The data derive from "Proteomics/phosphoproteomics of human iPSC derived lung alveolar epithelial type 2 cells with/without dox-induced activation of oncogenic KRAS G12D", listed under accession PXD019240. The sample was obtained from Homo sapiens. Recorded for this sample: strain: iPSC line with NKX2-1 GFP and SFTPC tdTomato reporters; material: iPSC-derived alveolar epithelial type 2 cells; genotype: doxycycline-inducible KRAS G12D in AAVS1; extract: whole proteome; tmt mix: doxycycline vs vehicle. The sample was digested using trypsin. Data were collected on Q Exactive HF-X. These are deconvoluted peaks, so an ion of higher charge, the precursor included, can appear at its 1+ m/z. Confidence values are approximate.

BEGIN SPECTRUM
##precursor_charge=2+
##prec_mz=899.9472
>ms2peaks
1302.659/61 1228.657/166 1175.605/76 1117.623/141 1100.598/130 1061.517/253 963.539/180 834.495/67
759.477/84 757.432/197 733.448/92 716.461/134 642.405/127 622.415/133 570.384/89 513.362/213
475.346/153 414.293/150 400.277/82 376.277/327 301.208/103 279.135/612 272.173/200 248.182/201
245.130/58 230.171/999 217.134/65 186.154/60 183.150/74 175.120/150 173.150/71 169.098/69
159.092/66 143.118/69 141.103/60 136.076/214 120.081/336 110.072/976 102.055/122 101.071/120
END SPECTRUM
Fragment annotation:
279.135	y2 +PY
301.208	b1 +[TMT6plex]-A
414.293	b2 +I
513.362	b3 +V
642.405	b4 +E
757.432	b5 +D
1061.517	b8 +C[Carbamidomethyl]SG
1302.659	b10 +IQ
101.071	immonium Q
102.055	immonium E
120.081	immonium F
136.076	immonium Y
230.171	whole tag
Leading candidate: [TMT6plex]-AIVEDC[Carbamidomethyl]SGIQFAPY (0.99)
Molecular formula: C78[13C]4H124N17[15N]O25S | Precursor mass error: -0.7 ppm | Bonds covered: 8 of 13 | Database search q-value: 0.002 | Protein: Tubulin-specific chaperone C (TBCC, Q15814) | Protein's organism: Homo sapiens | Specificity: one end was not made by the enzyme | Order taken from the database: C6-G8, I9-Q10, F11-A12, P13-Y14